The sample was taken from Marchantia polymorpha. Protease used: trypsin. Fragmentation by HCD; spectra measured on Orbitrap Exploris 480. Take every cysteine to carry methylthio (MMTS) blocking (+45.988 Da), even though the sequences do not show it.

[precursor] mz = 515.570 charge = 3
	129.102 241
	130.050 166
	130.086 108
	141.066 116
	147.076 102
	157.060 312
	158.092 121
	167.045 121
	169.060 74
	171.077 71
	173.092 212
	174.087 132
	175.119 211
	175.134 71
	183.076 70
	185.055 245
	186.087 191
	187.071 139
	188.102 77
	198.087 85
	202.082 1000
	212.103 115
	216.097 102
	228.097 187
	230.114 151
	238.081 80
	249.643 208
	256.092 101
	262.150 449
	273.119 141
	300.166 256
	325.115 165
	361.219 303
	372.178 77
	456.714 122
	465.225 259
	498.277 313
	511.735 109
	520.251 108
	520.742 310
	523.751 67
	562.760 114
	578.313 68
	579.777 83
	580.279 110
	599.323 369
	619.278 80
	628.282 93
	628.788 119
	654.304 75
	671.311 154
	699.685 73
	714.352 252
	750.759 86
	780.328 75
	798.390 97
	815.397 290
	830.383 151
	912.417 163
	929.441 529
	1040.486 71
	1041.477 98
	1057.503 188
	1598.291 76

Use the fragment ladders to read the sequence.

The precursor's neutral mass is 1543.688 Da, given m/z 515.570 and charge 3+.

Here is the y series, read from the C-terminus and starting from water plus a proton (19.018):
y1 175.119: +156.101 = R
y2 262.150: +87.031 = S
y3 361.219: +99.069 = V
y4 498.277: +137.058 = H
y5 599.323: +101.046 = T
y6 714.352: +115.029 = D
y7 815.397: +101.045 = T
y8 929.441: +114.044 = N
y9 1057.503: +128.062 = Q
End of the y ladder to MH+: 487.19 = residues not identified by this step

Reading from the N-terminal end, the b series starts at a proton (1.007):
b2 202.082: +201.075 = a gap consistent with N + S
b3 273.119: +71.037 = A

Given the precursor mass, the b ion at 273.119 and the y ion at 1057.503 break bonds that are 215.08 apart: a gap consistent with N + T, or Q + S

Partial sequence: <gap 201.075>A<gap 215.08>QNTDTHVSR.

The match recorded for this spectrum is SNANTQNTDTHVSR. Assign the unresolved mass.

SN weighs 201.075, for the gap of 201.075.
NT weighs 215.091, for the gap of 215.08.
Its calculated mass is 1543.698 Da, and the precursor gives 1543.688.

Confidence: 0.99
Interpreted peaks:
- y1, 175.119
- y2, 262.150
- y3, 361.219
- y4, 498.277
- y4²⁺, 249.643
- y5, 599.323
- y5²⁺, 300.166
- y6, 714.352
- y7, 815.397
- y8, 929.441
- y8²⁺, 465.225
- y9, 1057.503
- y10²⁺, 579.777
- b2, 202.082
- b3, 273.119
- y1-NH3, 158.092
- y8-NH3, 912.417
- y8-NH3²⁺, 456.714
- y9-H2O²⁺, 520.251
- y9-NH3²⁺, 520.742
- y11-NH3²⁺, 628.282
- b2-NH3, 185.055
- b3-NH3, 256.092
- a2, 174.087
- NA internal, 186.087
- NT-CO internal, 188.102
- NT-H2O internal, 198.087
- TQ-H2O internal, 212.103
- NT internal, 216.097
- TQ internal, 230.114
- y10²⁺+i, 580.279
- y11-NH3²⁺+i, 628.788